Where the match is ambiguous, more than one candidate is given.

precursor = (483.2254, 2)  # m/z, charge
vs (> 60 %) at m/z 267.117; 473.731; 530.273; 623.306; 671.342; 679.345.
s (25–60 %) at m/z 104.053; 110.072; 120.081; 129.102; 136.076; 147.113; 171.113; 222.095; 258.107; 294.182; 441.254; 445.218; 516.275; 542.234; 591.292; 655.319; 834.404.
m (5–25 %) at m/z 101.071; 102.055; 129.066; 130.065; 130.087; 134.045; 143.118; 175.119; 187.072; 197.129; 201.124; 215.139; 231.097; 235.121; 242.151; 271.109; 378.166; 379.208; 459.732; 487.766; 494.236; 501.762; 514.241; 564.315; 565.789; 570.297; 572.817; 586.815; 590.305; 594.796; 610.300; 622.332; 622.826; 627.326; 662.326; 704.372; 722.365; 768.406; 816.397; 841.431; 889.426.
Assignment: MYTEFFK (prob. 99%)
Matched intensity: 32%
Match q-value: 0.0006
Protein match: Phasin domain-containing protein (VC_A0689, Q9KLQ3)
Organism: Vibrio cholerae
Measured neutral mass: 964.436 Da
Residues whose order the peaks leave open: none
Peak identities:
| m/z | ion |
|---|---|
| 267.117 | a2 |
| 671.342 | y5 |
| 834.404 | y6 |
| 136.076 | imm. Y |
| 104.053 | imm. M |
| 120.081 | imm. F |
| 294.182 | y2 |
| 129.102 | y1-H2O |
| 147.113 | y1 |
| 441.254 | y3 |
| 378.166 | TEF internal |
| 570.297 | y4 |
| 816.397 | y6-H2O |
| 130.087 | y1-NH3 |
| 102.055 | imm. E |

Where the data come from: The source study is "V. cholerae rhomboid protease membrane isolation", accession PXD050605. The origin of the sample is Vibrio cholerae O1 biovar El Tor str. N16961. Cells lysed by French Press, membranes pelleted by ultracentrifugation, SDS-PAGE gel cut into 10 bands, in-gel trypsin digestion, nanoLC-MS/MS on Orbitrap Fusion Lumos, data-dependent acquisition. Sample details: strain: N16961; material: membrane fraction; fraction: gel band 10. Peptides were produced with trypsin as the protease. Note that the instrument was Orbitrap Fusion Lumos.